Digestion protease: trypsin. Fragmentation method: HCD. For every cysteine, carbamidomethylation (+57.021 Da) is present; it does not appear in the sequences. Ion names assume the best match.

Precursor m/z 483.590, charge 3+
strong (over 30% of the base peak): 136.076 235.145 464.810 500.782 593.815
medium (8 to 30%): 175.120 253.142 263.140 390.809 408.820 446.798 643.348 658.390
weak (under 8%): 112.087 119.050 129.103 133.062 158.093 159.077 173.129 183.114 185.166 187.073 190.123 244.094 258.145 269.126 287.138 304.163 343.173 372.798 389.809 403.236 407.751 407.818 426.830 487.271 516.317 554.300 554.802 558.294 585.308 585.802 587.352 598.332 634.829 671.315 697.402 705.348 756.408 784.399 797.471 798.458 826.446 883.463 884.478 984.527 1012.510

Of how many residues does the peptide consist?
The peptide has 13 residues.

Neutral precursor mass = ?
With 1.00728 as the proton mass, (m/z − 1.00728) × 3 = 1447.748 Da.

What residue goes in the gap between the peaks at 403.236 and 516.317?
The gap is 113.081, which matches leucine or isoleucine (L/I), residue mass 113.084.

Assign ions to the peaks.
y1 (175.120), y2 (304.163), y3 (403.236), y4 (516.317), y5 (587.352), y6 (658.390), y7++ (407.751), y9++ (500.782), y10++ (558.294), y11++ (593.815), y12++ (643.348), b2 (263.140), y1-NH3 (158.093), y2-NH3 (287.138), y7-NH3 (797.471), y11-NH3++ (585.308), y12-NH3++ (634.829), a2 (235.145), int. AD-CO (159.077), int. AD (187.073), int. ADG (244.094), int. GER (343.173), Imm-R-NH3 (112.087), Imm-Y (136.076)

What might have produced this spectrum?
YVADGERAALVER (0.99)